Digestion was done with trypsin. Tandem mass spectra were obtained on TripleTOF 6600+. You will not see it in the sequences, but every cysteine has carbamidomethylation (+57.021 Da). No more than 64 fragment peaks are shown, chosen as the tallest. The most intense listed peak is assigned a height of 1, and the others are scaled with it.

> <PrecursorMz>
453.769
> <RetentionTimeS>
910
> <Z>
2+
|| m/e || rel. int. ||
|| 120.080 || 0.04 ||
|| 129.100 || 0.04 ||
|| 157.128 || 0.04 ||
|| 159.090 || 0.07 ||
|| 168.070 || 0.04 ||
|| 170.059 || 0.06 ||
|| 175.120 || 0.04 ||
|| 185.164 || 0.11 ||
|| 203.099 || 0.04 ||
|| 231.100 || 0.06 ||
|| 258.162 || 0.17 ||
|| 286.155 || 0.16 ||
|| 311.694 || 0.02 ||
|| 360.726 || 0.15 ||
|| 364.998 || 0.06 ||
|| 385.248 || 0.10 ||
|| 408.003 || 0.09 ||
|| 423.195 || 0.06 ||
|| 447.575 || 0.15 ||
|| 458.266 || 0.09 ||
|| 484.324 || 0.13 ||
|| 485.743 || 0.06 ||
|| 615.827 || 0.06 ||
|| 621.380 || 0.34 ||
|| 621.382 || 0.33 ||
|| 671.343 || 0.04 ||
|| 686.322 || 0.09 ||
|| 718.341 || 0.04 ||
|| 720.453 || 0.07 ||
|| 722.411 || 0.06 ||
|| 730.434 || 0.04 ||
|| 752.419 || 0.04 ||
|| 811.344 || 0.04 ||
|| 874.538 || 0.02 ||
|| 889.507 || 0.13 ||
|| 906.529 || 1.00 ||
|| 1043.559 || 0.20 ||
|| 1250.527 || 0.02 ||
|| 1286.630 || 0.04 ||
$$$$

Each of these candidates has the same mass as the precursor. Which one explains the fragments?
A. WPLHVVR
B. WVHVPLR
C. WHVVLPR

B (WVHVPLR). Series b and y, matched ions: 3 for A, 7 for B and 5 for C.

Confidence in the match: 0.99
Matched peaks: 906.53 parent | 621.38 y5 | 258.16 a2 | 286.16 b2 | 360.73 y6++ | 484.32 y4 | 385.25 y3 | 159.09 immonium W | 720.45 y6 | 175.12 y1